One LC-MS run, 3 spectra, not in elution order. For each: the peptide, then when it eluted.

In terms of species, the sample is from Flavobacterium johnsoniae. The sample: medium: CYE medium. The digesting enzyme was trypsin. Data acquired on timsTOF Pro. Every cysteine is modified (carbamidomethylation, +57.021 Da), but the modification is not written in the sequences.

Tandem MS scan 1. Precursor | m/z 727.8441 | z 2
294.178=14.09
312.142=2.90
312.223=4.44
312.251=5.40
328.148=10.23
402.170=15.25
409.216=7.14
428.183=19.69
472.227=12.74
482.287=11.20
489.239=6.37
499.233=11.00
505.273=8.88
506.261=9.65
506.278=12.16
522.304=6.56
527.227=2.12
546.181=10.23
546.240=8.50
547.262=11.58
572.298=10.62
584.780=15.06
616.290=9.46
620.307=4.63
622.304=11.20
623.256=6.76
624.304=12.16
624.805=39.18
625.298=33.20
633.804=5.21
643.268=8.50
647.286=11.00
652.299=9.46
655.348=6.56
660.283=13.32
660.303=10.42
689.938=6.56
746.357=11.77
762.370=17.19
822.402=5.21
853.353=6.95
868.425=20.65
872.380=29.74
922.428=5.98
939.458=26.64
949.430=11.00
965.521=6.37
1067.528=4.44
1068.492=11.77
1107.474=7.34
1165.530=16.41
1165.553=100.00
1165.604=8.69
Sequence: TSTPEATFNPN(deam)FK
Reliability: good, 95%
Assigned peaks:
1165.553 y10+
624.805 y11-H2O++
625.298 y11-NH3++
939.458 y8+
868.425 y7+
294.178 y2+
1068.492 y9+
949.430 b9+
660.303 internal PEATFN
328.148 internal TPE
506.261 y4+
409.216 y3+
489.239 y4-NH3+
922.428 y8-NH3+
633.804 y11++
620.307 y5+
Eluted at 50.5 min

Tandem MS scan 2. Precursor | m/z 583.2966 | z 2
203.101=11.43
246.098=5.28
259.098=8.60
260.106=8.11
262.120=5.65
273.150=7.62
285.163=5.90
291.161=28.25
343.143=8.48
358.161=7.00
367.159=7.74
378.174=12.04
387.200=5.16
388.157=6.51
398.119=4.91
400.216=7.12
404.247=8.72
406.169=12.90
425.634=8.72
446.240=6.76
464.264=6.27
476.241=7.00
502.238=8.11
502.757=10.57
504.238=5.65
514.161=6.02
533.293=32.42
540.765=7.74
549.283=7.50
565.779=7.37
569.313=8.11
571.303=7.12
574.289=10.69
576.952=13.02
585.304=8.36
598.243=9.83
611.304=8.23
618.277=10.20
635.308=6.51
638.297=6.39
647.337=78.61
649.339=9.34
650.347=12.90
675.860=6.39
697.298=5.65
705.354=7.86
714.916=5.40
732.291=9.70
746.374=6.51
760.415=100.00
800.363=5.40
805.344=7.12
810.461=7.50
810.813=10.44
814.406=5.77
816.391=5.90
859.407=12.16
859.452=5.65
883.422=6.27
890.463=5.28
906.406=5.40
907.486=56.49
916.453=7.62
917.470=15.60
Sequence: SGNFLNELSGK
Reliability: firm, 99%
Assigned peaks:
760.415 y7+
647.337 y6+
907.486 y8+
533.293 y5+
291.161 y3+
406.169 b4+
378.174 a4+
574.289 prec-H2O++
502.757 y9-NH3++
404.247 y4+
259.098 b3+
502.238 b5-NH3+
273.150 y3-H2O+
388.157 b4-H2O+
504.238 internal FLNE
890.463 y8-NH3+
Eluted at 58.8 min

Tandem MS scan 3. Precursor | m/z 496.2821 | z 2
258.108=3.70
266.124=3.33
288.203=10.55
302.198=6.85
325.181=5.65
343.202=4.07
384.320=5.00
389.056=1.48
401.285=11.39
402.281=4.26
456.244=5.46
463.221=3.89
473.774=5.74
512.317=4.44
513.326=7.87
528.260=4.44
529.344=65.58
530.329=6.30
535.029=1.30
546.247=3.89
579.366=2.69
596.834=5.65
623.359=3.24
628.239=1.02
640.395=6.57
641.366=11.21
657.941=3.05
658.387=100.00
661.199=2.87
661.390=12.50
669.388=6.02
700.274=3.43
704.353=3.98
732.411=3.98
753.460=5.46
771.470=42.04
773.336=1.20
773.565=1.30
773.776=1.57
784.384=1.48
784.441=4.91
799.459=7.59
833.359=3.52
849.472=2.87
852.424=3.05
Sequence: GYLEQLLR
Reliability: firm, 99%
Assigned peaks:
658.387 y5+
529.344 y4+
771.470 y6+
401.285 y3+
641.366 y5-NH3+
288.203 y2+
753.460 y6-H2O+
512.317 y4-NH3+
704.353 b6+
463.221 b4+
258.108 internal EQ
Eluted at 66.8 min